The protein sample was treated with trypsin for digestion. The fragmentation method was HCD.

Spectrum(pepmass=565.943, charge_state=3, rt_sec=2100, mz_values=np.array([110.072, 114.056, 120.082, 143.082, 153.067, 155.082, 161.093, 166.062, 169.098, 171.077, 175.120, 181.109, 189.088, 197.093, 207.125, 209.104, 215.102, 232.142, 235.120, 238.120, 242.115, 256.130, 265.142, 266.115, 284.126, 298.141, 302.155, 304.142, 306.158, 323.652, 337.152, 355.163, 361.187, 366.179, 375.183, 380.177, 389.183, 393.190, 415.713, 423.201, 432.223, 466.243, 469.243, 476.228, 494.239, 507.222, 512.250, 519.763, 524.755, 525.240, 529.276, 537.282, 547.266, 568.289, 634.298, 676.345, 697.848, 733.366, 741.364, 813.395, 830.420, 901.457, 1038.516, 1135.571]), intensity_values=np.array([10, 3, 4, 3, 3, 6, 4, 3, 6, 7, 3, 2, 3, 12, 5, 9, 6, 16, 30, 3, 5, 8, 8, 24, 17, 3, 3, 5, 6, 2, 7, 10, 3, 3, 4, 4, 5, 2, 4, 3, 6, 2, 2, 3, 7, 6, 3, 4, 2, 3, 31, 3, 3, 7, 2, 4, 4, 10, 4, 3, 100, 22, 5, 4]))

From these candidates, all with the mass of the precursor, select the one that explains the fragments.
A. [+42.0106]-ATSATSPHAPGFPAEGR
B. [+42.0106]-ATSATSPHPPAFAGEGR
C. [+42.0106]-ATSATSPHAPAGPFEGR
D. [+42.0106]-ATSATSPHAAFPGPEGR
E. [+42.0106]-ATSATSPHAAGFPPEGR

A.

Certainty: very strong, 99%
Fragment matches: 110.072 -> immonium H | 114.056 -> b1 | 120.082 -> immonium F | 155.082 -> int(PG) | 161.093 -> int(TS-CO) | 169.098 -> int(AP) | 171.077 -> int(TS-H2O) | 175.120 -> y1 | 181.109 -> int(HA-CO) | 189.088 -> int(TS) | 197.093 -> b2-H2O | 207.125 -> int(PH-CO) | 209.104 -> int(HA) | 215.102 -> b2 | 232.142 -> y2 | 235.120 -> int(PH) | 265.142 -> y5++ | 284.126 -> b3-H2O | 298.141 -> int(PAE) | 306.158 -> int(PHA) | 355.163 -> b4-H2O | 361.187 -> y3 | 389.183 -> b8-H2O++ | 393.190 -> int(SPHA) | 415.713 -> y8++ | 423.201 -> int(TSPH) | 432.223 -> y4 | 512.250 -> y5-NH3 | 519.763 -> y10++ | 529.276 -> y5 | 568.289 -> y11++ | 676.345 -> y6 | 697.848 -> y14++ | 733.366 -> y7 | 741.364 -> y15++ | 813.395 -> y8-NH3 | 830.420 -> y8 | 901.457 -> y9 | 1038.516 -> y10 | 1135.571 -> y11